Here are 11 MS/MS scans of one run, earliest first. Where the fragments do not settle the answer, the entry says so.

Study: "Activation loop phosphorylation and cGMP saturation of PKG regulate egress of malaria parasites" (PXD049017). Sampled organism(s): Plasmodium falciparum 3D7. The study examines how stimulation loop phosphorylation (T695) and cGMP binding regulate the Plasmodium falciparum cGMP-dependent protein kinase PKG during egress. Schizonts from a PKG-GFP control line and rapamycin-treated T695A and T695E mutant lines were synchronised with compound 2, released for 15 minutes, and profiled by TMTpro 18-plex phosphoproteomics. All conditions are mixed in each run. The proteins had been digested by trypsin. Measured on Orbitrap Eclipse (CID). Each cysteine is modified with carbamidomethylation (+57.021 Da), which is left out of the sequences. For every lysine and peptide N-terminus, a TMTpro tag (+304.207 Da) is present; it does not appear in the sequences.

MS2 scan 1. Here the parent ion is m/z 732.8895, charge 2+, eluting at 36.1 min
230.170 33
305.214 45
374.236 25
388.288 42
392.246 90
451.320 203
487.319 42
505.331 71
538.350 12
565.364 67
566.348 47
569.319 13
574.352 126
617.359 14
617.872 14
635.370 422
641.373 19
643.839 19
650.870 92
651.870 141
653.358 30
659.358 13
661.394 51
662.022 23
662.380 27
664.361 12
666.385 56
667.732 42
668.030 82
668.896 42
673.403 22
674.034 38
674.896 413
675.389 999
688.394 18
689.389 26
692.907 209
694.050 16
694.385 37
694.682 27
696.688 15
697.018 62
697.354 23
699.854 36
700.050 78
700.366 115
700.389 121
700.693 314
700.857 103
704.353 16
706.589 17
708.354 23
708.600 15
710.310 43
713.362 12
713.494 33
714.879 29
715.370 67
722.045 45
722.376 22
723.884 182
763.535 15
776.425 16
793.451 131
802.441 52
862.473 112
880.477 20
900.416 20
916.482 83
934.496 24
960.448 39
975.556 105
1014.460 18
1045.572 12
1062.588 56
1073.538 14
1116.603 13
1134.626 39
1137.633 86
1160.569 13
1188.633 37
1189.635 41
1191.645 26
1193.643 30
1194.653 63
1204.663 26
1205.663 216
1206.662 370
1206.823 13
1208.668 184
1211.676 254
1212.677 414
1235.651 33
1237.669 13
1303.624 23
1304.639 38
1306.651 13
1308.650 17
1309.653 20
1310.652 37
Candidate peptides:
* SIS[+79.9663]NNNK, 90%
PTMs: phosphorylation on S3 | Monoisotopic mass: 1463.7631 Da | Share of listed intensity explained: 19%
Annotation: intact tag 305.21; b1 392.25; y1 451.32; b2-H2O 487.32; b2 505.33; y2 565.36; b3-H3PO4 574.35; y3-H2O 661.39; y3-NH3 662.38; b4-H3PO4 688.39; p-H2O 2+ 723.88; y4-NH3 776.43; y4 793.45; b5-H3PO4 802.44; y5-H3PO4 862.47; b5 900.42; b6-H3PO4 916.48; y5 960.45; y6-H3PO4 975.56; b6 1014.46; y6 1073.54

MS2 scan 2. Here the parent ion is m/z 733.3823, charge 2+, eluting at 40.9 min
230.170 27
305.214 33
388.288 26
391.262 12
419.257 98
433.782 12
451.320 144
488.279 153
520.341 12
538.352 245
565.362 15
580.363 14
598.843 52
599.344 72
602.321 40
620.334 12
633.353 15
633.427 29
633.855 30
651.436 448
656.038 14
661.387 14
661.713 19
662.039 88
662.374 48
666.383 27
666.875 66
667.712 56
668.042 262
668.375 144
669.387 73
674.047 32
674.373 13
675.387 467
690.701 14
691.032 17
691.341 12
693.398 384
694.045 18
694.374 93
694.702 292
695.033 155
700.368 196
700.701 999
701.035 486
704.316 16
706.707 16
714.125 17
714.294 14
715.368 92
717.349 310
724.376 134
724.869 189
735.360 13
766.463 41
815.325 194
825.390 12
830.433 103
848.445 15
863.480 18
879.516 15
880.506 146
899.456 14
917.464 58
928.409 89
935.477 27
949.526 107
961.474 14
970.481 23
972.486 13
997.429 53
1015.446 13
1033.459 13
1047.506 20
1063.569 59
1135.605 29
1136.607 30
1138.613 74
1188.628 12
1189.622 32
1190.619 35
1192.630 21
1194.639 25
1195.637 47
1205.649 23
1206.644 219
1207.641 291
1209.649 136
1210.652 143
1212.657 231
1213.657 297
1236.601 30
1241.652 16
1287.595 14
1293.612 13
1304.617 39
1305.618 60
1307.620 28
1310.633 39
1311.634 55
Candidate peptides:
* NS[+79.9663]NDISK, 98%
PTMs: phosphorylation on S2 | Monoisotopic mass: 1464.7471 Da | Share of listed intensity explained: 29%
Annotation: intact tag 305.21; a1 391.26; b1 419.26; y1 451.32; b2-H3PO4 488.28; y2-H2O 520.34; y2 538.35; b3-H3PO4 602.32; y3-H2O 633.43; y3 651.44; b4-H3PO4 717.35; p-H2O 2+ 724.38; p-NH3 2+ 724.87; y4 766.46; b4 815.33; b5-H3PO4 830.43; y5-NH3 863.48; y5 880.51; b6-H3PO4 917.46; b5 928.41; y6-H3PO4 949.53; b6-H2O 997.43; b6 1015.45; y6 1047.51

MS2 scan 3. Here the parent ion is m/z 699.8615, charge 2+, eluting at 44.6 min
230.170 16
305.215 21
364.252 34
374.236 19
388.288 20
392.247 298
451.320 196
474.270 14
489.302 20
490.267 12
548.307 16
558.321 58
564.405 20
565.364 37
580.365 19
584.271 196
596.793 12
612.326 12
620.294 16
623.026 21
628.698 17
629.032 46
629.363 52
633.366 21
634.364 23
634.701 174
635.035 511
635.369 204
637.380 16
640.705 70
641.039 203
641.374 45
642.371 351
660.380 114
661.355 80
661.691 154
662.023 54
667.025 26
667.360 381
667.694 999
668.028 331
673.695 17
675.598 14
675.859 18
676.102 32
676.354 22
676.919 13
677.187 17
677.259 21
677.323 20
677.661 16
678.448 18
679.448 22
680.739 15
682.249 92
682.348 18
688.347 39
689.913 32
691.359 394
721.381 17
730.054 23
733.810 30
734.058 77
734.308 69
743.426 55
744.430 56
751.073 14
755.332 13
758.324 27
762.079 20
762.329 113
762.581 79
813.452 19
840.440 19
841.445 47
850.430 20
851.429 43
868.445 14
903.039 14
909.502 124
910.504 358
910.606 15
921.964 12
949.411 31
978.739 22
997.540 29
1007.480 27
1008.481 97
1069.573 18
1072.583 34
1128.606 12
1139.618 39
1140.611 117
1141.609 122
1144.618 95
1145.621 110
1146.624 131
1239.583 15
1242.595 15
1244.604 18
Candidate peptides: unknown

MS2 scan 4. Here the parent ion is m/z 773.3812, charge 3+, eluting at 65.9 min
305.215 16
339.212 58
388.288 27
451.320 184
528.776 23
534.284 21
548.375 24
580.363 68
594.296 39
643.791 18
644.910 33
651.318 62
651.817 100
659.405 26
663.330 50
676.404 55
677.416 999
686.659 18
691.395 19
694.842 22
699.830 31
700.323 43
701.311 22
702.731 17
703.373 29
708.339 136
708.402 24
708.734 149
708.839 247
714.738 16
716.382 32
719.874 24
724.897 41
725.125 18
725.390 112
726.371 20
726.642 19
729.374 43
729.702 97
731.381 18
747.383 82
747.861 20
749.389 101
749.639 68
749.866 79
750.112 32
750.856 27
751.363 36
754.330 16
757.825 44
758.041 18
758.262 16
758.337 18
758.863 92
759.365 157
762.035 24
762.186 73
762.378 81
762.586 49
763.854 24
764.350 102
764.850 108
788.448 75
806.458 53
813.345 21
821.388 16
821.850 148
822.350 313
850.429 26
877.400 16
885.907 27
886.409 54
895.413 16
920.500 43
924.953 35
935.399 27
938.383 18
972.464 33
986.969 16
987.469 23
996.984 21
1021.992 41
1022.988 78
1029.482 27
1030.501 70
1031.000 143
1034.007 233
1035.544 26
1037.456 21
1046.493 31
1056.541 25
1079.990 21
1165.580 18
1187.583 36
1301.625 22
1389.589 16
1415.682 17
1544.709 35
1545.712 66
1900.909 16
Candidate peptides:
* CTHNISNY[+79.9663]LHNEK, 40%
Annotation: intact tag 305.22; y1 451.32; y2 580.36; y6 2+ 594.30; y7 2+ 651.32; y3-H2O 676.40; y8 2+ 694.84; y9 2+ 751.36; y6 1187.58; y7 1301.63

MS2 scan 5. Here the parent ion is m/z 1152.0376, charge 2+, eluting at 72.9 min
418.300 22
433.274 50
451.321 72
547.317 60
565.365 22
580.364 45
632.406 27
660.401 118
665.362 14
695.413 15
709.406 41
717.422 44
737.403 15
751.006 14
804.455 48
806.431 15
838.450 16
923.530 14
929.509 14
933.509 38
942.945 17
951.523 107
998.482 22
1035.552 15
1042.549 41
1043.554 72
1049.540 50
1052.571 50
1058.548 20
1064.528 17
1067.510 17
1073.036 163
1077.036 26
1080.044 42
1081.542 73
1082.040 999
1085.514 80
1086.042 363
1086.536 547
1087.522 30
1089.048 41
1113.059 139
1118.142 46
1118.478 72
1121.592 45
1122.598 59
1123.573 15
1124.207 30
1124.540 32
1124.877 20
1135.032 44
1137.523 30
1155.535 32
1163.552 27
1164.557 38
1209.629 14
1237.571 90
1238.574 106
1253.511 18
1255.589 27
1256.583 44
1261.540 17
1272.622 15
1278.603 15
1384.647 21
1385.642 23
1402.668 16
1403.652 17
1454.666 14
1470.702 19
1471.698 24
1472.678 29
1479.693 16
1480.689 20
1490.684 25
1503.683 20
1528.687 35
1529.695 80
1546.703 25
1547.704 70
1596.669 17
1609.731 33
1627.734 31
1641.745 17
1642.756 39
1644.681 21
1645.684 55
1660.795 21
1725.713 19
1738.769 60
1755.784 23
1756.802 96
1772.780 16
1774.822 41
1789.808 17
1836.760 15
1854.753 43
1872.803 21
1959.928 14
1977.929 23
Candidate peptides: not identified

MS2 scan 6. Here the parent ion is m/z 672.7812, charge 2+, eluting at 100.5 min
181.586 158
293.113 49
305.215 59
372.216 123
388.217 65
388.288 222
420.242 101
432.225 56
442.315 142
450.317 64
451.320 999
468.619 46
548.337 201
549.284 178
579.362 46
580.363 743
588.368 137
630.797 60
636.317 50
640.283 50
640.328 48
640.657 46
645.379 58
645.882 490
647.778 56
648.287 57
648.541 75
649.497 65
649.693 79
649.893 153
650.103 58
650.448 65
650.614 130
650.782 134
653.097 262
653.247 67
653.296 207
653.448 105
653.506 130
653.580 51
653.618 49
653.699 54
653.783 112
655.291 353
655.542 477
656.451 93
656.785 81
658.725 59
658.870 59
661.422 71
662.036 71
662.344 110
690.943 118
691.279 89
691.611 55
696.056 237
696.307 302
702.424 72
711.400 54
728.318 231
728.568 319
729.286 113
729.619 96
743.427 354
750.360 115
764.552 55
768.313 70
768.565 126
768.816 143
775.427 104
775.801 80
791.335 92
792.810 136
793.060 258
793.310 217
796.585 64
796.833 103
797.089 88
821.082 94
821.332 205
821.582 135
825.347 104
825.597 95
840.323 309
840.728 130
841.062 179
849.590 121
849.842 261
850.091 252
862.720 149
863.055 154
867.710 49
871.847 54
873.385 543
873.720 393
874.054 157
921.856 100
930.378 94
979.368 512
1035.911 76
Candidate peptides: no peptide assigned

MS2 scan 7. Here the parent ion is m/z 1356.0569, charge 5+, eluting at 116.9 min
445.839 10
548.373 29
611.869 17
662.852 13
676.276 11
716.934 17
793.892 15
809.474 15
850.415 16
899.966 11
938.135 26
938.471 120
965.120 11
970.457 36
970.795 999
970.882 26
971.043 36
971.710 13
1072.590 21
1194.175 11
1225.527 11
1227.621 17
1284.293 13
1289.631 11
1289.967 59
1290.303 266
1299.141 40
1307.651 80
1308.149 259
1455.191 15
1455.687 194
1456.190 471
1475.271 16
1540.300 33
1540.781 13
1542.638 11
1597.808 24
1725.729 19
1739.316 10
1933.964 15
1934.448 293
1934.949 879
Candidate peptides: none found

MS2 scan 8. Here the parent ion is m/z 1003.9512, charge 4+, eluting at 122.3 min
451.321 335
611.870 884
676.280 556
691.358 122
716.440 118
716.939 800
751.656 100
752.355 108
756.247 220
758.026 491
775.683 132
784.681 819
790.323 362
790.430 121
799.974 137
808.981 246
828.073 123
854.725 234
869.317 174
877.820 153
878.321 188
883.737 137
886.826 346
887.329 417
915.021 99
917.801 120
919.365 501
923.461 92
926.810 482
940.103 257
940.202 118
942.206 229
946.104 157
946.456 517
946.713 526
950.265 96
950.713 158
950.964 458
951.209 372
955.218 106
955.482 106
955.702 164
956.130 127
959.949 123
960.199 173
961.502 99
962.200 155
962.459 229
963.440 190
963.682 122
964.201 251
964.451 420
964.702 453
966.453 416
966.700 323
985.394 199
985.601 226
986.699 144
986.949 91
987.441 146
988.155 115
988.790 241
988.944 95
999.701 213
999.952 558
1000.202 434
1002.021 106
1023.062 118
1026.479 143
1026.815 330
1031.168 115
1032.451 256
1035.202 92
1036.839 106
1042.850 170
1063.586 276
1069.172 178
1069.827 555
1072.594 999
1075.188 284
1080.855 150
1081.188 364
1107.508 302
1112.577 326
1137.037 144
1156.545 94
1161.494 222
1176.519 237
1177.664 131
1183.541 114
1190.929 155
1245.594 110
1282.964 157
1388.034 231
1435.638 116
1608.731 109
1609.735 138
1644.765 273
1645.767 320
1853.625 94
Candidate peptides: no confident match

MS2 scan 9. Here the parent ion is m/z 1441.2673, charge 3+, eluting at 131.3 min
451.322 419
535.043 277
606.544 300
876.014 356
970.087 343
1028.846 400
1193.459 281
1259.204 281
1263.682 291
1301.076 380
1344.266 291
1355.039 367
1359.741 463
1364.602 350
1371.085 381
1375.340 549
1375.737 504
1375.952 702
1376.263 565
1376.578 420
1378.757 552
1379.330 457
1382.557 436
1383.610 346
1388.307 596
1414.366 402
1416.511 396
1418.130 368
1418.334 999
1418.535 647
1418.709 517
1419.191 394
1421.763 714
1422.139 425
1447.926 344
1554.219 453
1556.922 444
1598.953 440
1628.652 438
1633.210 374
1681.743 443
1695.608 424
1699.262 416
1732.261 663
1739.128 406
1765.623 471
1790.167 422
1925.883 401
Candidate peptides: not identified

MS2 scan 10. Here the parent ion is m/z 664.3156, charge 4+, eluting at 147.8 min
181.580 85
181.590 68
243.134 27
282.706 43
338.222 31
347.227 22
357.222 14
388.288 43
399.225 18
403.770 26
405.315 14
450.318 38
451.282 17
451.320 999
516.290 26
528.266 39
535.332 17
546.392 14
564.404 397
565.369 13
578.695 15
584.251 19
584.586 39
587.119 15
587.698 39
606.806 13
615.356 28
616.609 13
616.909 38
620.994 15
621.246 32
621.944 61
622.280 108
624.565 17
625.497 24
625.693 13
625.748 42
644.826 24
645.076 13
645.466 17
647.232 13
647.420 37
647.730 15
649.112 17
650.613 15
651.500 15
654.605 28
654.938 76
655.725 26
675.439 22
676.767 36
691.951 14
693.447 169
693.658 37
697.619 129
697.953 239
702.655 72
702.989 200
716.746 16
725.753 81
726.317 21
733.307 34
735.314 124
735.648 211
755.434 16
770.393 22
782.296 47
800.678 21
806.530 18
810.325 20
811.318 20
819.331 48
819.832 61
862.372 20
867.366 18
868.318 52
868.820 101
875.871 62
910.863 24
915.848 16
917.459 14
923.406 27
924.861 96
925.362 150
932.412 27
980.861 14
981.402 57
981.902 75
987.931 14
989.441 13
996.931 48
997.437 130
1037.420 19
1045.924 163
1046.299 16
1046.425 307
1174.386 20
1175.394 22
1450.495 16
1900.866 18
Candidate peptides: no peptide assigned

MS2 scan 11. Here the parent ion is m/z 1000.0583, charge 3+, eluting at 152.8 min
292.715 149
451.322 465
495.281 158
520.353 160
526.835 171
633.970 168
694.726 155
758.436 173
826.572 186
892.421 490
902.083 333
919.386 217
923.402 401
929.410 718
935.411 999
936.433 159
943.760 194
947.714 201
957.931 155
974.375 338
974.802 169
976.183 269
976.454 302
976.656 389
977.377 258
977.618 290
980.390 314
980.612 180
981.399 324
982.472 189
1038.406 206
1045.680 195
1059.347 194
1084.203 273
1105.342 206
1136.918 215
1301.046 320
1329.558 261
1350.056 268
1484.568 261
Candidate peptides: none found